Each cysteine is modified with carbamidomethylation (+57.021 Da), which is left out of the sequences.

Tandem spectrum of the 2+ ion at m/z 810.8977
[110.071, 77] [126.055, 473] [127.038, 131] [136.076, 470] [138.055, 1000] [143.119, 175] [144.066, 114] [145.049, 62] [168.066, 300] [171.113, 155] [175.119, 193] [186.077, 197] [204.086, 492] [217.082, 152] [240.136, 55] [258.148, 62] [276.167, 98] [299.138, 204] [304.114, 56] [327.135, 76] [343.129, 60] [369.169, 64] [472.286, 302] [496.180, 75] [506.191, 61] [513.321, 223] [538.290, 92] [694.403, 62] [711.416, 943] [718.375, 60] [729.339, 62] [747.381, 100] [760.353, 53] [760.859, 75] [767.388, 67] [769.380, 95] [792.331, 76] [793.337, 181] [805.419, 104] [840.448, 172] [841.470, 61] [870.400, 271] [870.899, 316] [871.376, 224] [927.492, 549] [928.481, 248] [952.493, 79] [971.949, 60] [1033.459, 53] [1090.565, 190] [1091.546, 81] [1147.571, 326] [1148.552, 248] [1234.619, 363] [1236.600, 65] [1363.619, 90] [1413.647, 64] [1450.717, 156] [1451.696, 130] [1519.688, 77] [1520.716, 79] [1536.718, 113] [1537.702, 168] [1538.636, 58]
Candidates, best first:
- AVSESGYSEPTPIQR, 99%
Elemental formula: C69H109N19O26; Intensity explained: 34%; Observed mass: 1619.781 Da; Stretches of unproven order: A1-V2, P10-T11, P12-Q14
Matched peaks:
imm. Y 136.08
a2 143.12
b2 171.11
y1 175.12
b3-H2O 240.14
b3 258.15
internal SES 304.11
y4 513.32
y6 711.42
y7 840.45
y8 927.49
y9 1090.57
y10 1147.57
y11 1234.62

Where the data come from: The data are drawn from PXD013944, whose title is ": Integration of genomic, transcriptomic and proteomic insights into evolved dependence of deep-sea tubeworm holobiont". Recorded for this sample: organism: Paraescarpia echinospica with endosymbiont; material: trophosome; setting: deep-sea cold seep. Proteolytic enzyme: trypsin. Mass spectrometer: LTQ Orbitrap.